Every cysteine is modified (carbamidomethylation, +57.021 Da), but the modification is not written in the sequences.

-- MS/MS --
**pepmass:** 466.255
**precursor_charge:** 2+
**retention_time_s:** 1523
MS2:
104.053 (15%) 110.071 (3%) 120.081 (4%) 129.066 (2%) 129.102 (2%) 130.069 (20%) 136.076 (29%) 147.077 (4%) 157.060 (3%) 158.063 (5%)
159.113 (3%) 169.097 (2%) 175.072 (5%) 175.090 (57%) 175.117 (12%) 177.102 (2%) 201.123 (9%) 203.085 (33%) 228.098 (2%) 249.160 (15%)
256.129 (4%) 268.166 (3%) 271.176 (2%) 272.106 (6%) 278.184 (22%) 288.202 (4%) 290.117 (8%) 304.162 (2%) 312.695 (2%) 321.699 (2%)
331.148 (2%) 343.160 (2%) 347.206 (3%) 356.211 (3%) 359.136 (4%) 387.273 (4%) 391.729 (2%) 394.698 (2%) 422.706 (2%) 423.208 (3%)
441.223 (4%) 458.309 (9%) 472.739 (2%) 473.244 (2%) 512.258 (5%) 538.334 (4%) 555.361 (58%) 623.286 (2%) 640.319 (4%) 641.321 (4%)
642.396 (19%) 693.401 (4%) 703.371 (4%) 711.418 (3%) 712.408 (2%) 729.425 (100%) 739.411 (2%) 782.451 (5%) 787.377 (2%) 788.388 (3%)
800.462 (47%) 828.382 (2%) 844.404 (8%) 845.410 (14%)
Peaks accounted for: 104.05 imm. M; 147.08 internal-SS-CO; 157.06 internal-SS-H2O; 169.10 internal-PA; 175.07 internal-SS; 175.09 a2; 175.12 y1; 203.09 b2; 256.13 internal-SPA; 268.17 internal-PAV; 271.18 y2-NH3; 272.11 b3-H2O; 278.18 y5++; 288.20 y2; 290.12 b3; 312.70 y6-H2O++; 321.70 y6++; 343.16 internal-ASSP; 356.21 y7-H2O++; 359.14 b4-H2O; 387.27 y3; 391.73 y8-H2O++; 458.31 y4; 538.33 y5-NH3; 555.36 y5; 642.40 y6; 711.42 y7-H2O; 729.43 y7; 782.45 y8-H2O; 800.46 y8
ID: MASSPAVLR
Estimated confidence: firm
Formula: C39H70N12O12S
Residues the ladder does not order: none

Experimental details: Sample details: run type: standard. Acquired with HCD fragmentation. Source: synthetic peptides.